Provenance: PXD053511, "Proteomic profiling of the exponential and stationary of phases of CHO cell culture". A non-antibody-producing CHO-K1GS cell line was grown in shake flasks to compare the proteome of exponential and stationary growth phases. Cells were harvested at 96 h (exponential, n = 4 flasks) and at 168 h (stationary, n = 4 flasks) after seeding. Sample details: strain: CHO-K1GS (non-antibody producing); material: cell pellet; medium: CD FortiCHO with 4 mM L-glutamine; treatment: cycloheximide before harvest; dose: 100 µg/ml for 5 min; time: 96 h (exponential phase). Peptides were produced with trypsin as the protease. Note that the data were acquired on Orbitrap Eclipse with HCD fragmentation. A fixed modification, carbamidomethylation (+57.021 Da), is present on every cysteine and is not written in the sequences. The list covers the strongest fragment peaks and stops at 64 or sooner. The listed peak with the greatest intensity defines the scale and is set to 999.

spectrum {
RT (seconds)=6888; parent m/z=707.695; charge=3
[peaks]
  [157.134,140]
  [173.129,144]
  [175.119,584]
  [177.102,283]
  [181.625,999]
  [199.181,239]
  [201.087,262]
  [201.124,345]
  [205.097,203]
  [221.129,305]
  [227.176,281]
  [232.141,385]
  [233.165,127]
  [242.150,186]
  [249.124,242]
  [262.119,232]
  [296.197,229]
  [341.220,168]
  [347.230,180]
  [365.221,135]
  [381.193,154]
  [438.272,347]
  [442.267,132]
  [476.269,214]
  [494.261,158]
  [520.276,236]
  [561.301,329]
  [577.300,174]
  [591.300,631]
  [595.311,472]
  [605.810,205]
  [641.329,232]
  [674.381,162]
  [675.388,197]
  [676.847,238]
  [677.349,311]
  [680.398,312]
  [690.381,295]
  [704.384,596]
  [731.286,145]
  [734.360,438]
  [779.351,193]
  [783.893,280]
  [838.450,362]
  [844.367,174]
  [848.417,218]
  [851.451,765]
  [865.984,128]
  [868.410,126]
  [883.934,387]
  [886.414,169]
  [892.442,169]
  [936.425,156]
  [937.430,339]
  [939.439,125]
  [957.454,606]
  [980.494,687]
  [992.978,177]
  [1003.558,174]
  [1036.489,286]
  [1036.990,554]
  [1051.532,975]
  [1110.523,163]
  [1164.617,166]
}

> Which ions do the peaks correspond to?
199.181 a2
227.176 b2
347.230 y3
442.267 b4
476.269 y4
591.300 y5
704.384 y6
851.451 y7
868.410 b8-H2O
886.414 b8
939.439 b9-H2O
957.454 b9
980.494 y8
1051.532 y9
1164.617 y10

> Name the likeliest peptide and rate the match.
LLQSADEEAIAEFLDESLK, probability 99%

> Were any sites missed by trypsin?
Count: 0.

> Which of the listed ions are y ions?
y3, y4, y5, y6, y7, y8, y9 and y10.

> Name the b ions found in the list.
b2, b4, b8 and b9.

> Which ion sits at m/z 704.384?
mz=704.384; ion=y6; description=the last 6 residues (LDESLK), charge 1+